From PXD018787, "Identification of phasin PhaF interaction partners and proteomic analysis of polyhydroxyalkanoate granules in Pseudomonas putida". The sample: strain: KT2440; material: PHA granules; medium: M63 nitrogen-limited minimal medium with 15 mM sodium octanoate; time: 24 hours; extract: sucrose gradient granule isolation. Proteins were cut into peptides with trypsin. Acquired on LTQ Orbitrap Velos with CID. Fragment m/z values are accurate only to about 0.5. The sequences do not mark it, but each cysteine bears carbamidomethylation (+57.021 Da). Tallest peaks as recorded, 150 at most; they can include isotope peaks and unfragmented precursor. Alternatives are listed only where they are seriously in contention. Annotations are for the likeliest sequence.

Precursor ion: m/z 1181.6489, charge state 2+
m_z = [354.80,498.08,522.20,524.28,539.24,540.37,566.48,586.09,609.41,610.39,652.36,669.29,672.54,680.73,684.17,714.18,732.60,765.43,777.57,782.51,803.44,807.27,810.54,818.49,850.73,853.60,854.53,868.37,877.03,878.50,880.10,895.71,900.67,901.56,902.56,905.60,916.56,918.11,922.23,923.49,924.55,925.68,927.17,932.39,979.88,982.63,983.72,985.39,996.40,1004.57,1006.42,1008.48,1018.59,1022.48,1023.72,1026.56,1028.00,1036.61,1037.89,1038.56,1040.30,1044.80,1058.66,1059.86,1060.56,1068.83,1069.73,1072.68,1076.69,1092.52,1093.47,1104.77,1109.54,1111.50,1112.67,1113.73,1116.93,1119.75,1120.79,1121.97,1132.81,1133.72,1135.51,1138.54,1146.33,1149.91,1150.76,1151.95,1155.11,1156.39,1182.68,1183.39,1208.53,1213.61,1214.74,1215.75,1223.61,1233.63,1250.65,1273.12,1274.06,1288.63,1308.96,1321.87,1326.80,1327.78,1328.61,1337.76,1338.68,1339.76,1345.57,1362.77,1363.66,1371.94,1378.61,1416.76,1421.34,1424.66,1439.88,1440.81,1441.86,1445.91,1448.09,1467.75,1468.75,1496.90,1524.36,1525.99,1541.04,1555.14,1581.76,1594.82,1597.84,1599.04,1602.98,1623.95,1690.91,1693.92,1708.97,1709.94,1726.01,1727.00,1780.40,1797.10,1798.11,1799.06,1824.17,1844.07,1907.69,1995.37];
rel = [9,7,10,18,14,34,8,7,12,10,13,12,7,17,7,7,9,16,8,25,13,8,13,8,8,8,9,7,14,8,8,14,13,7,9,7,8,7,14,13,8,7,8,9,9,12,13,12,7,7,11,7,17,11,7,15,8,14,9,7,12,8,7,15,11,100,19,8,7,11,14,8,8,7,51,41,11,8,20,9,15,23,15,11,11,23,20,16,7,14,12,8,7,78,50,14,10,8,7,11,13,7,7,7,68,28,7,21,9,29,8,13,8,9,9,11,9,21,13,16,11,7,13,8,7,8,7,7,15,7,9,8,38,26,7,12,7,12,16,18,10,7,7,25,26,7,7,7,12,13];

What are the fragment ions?
540.37: y5
669.29: y6
782.51: y7
1112.67: y10
1213.61: y11
1326.80: y12
1439.88: y13
1541.04: y14
1597.84: y15
1726.01: y16
1797.10: y17
1068.83: y20++
566.48: b5
765.43: b7
923.49: b9
1036.61: b10
1149.91: b11
1250.65: b12
1337.76: b13
1693.92: b16
1708.97: y16-NH3
905.60: b9-H2O
1018.59: b10-H2O
1132.81: b11-NH3
609.41: a6
895.71: a9
924.55: b9 isotope
1113.73: y10 isotope
1150.76: b11 isotope
1214.74: y11 isotope
1327.78: y12 isotope
1338.68: b13 isotope
1599.04: y15 isotope
1709.94: y16-NH3 isotope
1727.00: y16 isotope
1798.11: y17 isotope

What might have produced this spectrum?
LLPEIAQGTLITSNEIEGLTLH
ID confidence: highly likely, 90%

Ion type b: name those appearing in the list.
b5, b7, b9, b10, b11, b12, b13 and b16.

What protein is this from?
Basic-amino-acid specific porin OprD (oprD, Q88NK1), residues 154 to 175.